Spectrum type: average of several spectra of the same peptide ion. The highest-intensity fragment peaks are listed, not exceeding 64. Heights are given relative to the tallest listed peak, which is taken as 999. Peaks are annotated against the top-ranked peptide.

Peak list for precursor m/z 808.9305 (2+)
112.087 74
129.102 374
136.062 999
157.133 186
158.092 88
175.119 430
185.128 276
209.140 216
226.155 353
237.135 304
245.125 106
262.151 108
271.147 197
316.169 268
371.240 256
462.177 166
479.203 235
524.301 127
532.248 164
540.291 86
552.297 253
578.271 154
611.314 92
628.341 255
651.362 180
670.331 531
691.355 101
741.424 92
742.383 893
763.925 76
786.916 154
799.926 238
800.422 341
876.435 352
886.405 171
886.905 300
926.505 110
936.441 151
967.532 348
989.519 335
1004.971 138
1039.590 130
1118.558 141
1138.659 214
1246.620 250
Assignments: [(175.119, "y1 +R"), (262.151, "y2 +S"), (479.203, "y4 +GC[Carbamidomethyl]"), (578.271, "y5 +V"), (691.355, "y6 +I"), (876.435, "y8 +GQ"), (989.519, "y9 +I"), (1118.558, "y10 +E"), (1246.620, "y11 +Q"), (371.240, "b3 +ITR"), (628.341, "b5 +QE"), (741.424, "b6 +I"), (926.505, "b8 +GQ"), (1039.590, "b9 +I"), (1138.659, "b10 +V"), (158.092, "y1-NH3"), (245.125, "y2-NH3"), (462.177, "y4-NH3"), (611.314, "b5-NH3"), (799.926, "precursor-H2O^2+"), (800.422, "precursor-NH3^2+"), (112.087, "Imm-R-NH3")]
Best candidate: ITRQEIGQIVGC[Carbamidomethyl]SR, probability 99%
Matched intensity: 39%
Backbone bonds with an ion: 9 of 13
Organism: Escherichia coli
Stretches of unproven order: I1-R3, G7-Q8, G11-C12

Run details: Organism(s): Escherichia coli. Peptide fragmentation: HCD.